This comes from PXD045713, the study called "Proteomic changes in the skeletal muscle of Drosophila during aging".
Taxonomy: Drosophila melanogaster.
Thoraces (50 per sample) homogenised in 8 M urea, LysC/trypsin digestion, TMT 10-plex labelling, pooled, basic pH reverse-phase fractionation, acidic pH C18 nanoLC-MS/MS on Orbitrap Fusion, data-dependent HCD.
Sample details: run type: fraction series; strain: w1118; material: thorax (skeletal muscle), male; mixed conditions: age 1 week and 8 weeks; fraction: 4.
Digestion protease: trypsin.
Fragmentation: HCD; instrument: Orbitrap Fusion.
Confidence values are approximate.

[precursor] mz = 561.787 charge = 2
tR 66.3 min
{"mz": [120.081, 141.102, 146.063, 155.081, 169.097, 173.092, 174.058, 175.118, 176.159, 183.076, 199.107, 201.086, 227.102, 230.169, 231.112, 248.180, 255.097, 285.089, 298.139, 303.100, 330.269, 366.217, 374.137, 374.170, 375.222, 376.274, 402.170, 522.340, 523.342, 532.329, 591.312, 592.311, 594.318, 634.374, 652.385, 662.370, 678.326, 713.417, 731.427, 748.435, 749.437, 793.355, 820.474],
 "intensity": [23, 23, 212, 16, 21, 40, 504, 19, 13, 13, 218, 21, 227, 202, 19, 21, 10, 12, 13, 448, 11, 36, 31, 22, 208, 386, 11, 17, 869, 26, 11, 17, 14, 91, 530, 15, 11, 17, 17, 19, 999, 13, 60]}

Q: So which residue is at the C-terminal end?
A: Lysine (K).

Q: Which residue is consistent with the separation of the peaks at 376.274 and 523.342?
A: Gap of 147.068 observed, consistent with residue mass 147.068 for phenylalanine (F).

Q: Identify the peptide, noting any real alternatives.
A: [Acetyl]-MEAPEFK[TMT6plex] (99%)

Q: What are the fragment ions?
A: imm F (120.081); int. AP-CO (141.102); a1+ (146.063); int. AP (169.097); int. EA-CO (173.092); b1+ (174.058); int. EA-H2O (183.076); int. PE-CO (199.107); int. EA (201.086); int. PE (227.102); tag ion (230.169); b2-H2O+ (285.089); int. EAP (298.139); b2+ (303.100); y4-H2O++ (366.217); b3+ (374.137); int. PEF (374.170); y4++ (375.222); y1+ (376.274); y2+ (523.342); y3-H2O+ (634.374); y3+ (652.385); y4-H2O+ (731.427); y4+ (749.437); y5+ (820.474)

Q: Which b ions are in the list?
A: b1, b2 and b3.

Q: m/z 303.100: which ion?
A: Ion b2+ is the peak at m/z 303.100: the first 2 residues (ME), charge 1+.

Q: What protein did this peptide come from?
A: Aromatic-L-amino-acid decarboxylase (Ddc, P05031), residues 36 to 42 (not unique: other genes encoding it, 1).